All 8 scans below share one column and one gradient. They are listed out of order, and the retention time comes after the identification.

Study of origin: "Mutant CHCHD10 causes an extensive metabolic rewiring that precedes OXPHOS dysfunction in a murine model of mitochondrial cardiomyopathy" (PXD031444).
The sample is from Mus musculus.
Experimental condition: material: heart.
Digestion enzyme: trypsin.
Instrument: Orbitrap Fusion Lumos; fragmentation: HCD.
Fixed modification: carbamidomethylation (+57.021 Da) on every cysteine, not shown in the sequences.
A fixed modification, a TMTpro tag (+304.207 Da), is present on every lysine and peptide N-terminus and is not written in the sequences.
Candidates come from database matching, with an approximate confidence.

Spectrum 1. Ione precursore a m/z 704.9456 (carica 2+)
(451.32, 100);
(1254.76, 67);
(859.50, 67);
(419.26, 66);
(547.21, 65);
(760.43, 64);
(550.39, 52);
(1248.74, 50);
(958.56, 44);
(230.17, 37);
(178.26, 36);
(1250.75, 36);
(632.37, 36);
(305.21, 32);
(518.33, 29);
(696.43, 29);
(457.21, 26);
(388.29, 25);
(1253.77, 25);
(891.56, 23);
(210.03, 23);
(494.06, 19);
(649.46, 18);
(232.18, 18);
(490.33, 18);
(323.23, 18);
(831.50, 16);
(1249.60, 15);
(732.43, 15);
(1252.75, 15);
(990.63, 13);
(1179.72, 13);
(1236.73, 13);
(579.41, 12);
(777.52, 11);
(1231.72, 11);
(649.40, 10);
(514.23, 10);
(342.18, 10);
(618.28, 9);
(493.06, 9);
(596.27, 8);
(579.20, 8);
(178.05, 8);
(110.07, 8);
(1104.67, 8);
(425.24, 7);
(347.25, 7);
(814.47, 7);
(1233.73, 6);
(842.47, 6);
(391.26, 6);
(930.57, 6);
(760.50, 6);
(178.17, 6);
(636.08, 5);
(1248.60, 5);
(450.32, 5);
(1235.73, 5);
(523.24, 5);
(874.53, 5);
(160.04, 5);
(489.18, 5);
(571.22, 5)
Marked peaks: y1+ +K = 451.32, y2+ +V = 550.39, y3+ +V = 649.46, y4+ +Q = 777.52, y5+ +N = 891.56, y6+ +V = 990.63, b1+ +N = 419.26, b2+ +V = 518.33, b3+ +N = 632.37, b4+ +Q = 760.43, b5+ +V = 859.50, b6+ +V = 958.56, y5-NH3+ = 874.53, b5-NH3+ = 842.47, a1+ = 391.26, a2+ = 490.33, a4+ = 732.43, a5+ = 831.50, a6+ = 930.57, precursor-NH3++ = 696.43, VNQ internal = 342.18, tag ion = 305.21
Top candidate: NVNQVVK - secure
Elution time: 33.1 minutes

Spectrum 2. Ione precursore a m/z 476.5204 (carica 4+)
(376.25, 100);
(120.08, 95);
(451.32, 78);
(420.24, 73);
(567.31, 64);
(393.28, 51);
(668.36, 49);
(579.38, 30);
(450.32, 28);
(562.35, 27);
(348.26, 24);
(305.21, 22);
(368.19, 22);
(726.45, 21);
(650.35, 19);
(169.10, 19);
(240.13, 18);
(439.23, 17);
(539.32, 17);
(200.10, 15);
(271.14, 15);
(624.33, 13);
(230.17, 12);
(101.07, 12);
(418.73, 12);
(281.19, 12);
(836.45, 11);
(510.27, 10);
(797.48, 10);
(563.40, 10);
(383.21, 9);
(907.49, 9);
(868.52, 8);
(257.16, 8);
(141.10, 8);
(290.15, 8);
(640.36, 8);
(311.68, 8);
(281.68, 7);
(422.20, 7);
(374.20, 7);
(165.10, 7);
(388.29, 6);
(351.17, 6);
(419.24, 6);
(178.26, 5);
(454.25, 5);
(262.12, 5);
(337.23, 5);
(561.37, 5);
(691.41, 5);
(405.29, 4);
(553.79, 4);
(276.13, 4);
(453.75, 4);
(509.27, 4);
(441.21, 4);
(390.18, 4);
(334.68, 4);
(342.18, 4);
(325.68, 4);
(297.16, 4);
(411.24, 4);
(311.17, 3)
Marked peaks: y1+ +K = 451.32, y2+ +Q = 579.38, y3+ +F = 726.45, y4+ +A = 797.48, y5+ +A = 868.52, b1+ +D = 420.24, b2+ +F = 567.31, b3+ +T = 668.36, b5+ +PA = 836.45, b6+ +A = 907.49, y2-H2O+ = 561.37, y2-NH3+ = 562.35, y2-NH3++ = 281.68, b3-H2O+ = 650.35, a2+ = 539.32, a3+ = 640.36, PA-CO internal = 141.10, PA internal = 169.10, AQ internal = 200.10, PAA internal = 240.13, AAQ internal = 271.14, FQ internal = 276.13, AAQA internal = 342.18, PAAQ internal = 368.19, PAAQA internal = 439.23, PAAQAA internal = 510.27, immonium Q = 101.07, immonium F = 120.08, tag ion = 305.21
Top candidate: DFTPAAQAAFQK - secure
Elution time: 59.7 minutes

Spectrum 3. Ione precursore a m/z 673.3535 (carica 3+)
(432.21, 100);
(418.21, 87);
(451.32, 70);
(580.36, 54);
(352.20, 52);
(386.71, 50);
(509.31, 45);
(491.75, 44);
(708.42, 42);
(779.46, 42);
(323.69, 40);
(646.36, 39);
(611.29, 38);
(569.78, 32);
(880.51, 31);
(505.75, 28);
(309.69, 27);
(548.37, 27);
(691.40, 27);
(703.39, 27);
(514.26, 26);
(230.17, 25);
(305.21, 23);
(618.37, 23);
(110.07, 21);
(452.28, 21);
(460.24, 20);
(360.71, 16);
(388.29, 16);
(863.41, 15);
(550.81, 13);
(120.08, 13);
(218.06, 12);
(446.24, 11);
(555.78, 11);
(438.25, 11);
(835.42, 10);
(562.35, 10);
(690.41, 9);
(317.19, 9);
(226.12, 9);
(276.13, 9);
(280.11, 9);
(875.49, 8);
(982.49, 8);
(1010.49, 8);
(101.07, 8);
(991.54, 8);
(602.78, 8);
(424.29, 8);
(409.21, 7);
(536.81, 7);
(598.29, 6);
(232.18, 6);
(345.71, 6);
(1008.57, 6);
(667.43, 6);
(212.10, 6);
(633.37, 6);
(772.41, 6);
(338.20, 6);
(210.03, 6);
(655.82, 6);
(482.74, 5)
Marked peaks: y1+ +K = 451.32, y2+ +E = 580.36, y3+ +Q = 708.42, y4+ +A = 779.46, y5+ +T = 880.51, y6+ +Q = 1008.57, b1+ +F = 452.28, b2+ +G = 509.31, b3+ +H = 646.36, b3++ = 323.69, b4+ +G = 703.39, b4++ = 352.20, b5+ +C = 863.41, b5++ = 432.21, b6+ +F = 1010.49, b6++ = 505.75, b7++ +Q = 569.78, b9++ +TA = 655.82, y2-H2O+ = 562.35, y3-H2O+ = 690.41, y3-NH3+ = 691.40, y3-H2O++ = 345.71, y6-NH3+ = 991.54, b8-H2O++ = 611.29, a1+ = 424.29, a3+ = 618.37, a5+ = 835.42, a6+ = 982.49, GC internal = 218.06, FQ internal = 276.13, immonium Q = 101.07, immonium H = 110.07, immonium F = 120.08, tag ion = 305.21
Top candidate: FGHGCFQTAQEK - secure
Elution time: 36.7 minutes

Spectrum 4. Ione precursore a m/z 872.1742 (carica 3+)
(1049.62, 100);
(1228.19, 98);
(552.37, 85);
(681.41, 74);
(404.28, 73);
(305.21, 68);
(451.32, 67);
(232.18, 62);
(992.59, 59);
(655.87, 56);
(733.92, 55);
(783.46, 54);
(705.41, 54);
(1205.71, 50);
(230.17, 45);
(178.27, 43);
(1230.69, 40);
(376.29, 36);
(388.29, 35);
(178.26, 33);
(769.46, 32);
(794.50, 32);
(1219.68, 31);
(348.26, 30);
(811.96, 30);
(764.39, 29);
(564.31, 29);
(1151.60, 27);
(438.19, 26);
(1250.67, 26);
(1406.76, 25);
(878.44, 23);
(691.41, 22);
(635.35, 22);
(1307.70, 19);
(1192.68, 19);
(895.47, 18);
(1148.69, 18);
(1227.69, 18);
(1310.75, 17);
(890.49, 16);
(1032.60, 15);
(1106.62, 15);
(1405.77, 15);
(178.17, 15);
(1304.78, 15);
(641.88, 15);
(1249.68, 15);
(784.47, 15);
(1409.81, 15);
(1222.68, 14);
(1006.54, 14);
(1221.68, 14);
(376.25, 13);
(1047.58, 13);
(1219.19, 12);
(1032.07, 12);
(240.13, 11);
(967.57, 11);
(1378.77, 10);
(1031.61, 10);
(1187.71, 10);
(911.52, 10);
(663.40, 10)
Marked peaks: y1+ +K = 451.32, y2+ +T = 552.37, y3+ +E = 681.41, y4+ +I = 794.50, y6+ +PT = 992.59, y7+ +G = 1049.62, y8+ +V = 1148.69, y9+ +G = 1205.71, y10+ +V = 1304.78, b1+ +V = 404.28, b2+ +C = 564.31, b3+ +A = 635.35, b4+ +E = 764.39, b5+ +N = 878.44, b6+ +K = 1310.75, b6++ = 655.87, b7+ +V = 1409.81, b7++ = 705.41, b8++ +G = 733.92, b9++ +V = 783.46, b10++ +G = 811.96, b13++ +PTI = 967.57, b14++ +E = 1032.07, y3-H2O+ = 663.40, y7-H2O+ = 1031.61, y7-NH3+ = 1032.60, y9-H2O+ = 1187.71, a1+ = 376.29, tag ion = 305.21
Top candidate: VCAENKVGVGPTIETK - secure
Elution time: 51.5 minutes

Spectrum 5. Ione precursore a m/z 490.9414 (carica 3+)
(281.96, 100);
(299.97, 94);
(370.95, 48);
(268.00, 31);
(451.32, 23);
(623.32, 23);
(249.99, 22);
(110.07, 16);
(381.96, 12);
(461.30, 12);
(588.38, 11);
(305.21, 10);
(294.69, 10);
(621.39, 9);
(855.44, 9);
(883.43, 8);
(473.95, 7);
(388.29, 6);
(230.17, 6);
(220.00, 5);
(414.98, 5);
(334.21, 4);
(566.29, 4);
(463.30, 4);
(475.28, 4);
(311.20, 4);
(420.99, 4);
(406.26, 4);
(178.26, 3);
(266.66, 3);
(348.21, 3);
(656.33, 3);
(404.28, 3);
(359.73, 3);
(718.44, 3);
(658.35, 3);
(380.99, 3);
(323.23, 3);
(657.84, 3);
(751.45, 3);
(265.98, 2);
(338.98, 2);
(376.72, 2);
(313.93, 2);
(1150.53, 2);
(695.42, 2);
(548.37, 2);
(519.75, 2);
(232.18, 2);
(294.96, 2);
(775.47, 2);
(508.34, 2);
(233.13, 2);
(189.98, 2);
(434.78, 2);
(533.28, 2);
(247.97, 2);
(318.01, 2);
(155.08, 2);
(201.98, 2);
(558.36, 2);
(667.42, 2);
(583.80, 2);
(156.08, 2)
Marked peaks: y1+ +K = 451.32, y2+ +H = 588.38, y2++ = 294.69, y3+ +Y = 751.45, y6++ +CGP = 533.28, b1+ +T = 406.26, b2+ +C = 566.29, b3+ +G = 623.32, b5+ +PY = 883.43, a5+ = 855.44, immonium H = 110.07, tag ion = 305.21
Top candidate: TCGPYHK - secure
Elution time: 18.7 minutes

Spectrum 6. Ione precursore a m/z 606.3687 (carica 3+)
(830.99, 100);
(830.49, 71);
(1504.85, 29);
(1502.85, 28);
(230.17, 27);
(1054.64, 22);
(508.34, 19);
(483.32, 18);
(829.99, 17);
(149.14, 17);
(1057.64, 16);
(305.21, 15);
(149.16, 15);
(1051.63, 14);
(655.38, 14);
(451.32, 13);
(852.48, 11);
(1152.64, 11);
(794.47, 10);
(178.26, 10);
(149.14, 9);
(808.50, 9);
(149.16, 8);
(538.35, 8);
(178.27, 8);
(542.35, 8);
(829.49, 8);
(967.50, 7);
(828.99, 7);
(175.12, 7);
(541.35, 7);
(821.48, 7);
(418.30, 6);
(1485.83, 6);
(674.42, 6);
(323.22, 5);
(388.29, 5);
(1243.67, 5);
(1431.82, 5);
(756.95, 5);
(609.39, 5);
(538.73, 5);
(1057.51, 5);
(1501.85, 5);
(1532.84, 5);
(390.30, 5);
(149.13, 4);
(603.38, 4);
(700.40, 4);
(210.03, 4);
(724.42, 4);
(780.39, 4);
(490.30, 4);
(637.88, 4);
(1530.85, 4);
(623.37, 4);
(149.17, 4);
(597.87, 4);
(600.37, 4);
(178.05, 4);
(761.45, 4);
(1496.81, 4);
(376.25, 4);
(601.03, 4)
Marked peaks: y1+ +K = 451.32, y2+ +G = 508.34, y3+ +D = 623.37, y4+ +T = 724.42, y5+ +Q = 852.48, y6+ +D = 967.50, y7++ +K = 700.40, b1+ +L = 418.30, b3++ +KD = 483.32, b5++ +QT = 597.87, b6++ +D = 655.38, a1+ = 390.30, precursor-H2O+++ = 600.37, tag ion = 305.21
Top candidate: LKDQTDGK - secure
Elution time: 28.3 minutes

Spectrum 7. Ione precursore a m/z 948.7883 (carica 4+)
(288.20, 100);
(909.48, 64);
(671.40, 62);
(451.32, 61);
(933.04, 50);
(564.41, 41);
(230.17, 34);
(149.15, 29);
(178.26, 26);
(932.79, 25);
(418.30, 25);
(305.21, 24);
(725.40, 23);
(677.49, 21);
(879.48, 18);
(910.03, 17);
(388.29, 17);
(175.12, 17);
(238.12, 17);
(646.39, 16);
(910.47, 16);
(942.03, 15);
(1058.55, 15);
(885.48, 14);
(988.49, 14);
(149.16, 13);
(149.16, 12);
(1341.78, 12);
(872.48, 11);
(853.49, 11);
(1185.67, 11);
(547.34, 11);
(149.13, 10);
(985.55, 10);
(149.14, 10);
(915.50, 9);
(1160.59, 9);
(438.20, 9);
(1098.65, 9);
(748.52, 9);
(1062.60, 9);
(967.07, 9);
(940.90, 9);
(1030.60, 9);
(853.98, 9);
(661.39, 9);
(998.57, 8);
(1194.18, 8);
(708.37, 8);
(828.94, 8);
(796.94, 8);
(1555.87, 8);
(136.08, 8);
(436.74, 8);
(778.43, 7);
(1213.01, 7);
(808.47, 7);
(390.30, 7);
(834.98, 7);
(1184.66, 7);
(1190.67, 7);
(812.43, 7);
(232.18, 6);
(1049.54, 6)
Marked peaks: y1+ +R = 175.12, y2+ +I = 288.20, y6+ = 725.40, y7+ +S = 812.43, y8+ +P = 909.48, y9+ +K = 1341.78, y9++ = 671.40, y11+ +VD = 1555.87, y12++ +I = 834.98, b1+ +I = 418.30, b2+ +E = 547.34, b3+ +N = 661.39, b8++ = 778.43, b9++ +T = 828.94, b10++ +L = 885.48, b11++ +I = 942.03, b12++ +L = 998.57, b13++ +Q = 1062.60, y6-NH3+ = 708.37, b6-CH4SO+ = 988.49, a1+ = 390.30, precursor-CH4SO++++ = 932.79, PPQD internal = 438.20, tag ion = 305.21, precursor-CH4SO++++ iso1 = 933.04
Top candidate: IENM[+15.9949]EDKATLILQIVDKPSPPQDIR - secure
Elution time: 90.1 minutes

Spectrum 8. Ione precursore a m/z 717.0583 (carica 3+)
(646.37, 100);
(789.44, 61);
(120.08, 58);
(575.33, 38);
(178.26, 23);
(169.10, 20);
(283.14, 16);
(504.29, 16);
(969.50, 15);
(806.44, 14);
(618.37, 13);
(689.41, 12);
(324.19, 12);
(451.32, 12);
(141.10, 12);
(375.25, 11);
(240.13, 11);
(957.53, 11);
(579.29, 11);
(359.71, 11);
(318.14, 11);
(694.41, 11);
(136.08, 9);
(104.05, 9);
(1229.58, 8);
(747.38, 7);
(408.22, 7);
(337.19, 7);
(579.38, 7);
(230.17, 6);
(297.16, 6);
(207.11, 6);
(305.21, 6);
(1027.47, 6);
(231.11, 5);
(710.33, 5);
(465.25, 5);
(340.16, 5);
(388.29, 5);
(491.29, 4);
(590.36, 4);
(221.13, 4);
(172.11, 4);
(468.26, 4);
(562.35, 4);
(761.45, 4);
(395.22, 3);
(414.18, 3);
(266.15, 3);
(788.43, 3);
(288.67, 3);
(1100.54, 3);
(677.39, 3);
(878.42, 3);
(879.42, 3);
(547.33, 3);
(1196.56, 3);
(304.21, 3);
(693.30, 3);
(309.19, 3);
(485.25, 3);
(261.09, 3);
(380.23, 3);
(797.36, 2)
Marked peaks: y1+ +K = 451.32, y2+ +Q = 579.38, y3+ +D = 694.41, b1+ +W = 491.29, b2+ +V = 590.36, b3+ +S = 677.39, b4+ +E = 806.44, b5+ +Y = 969.50, b6+ +M = 1100.54, b7+ +E = 1229.58, y2-NH3+ = 562.35, b4-H2O+ = 788.43, immonium M = 104.05, immonium Y = 136.08, tag ion = 305.21
Top candidate: WVSEYMEILDQK - secure
Elution time: 106.8 minutes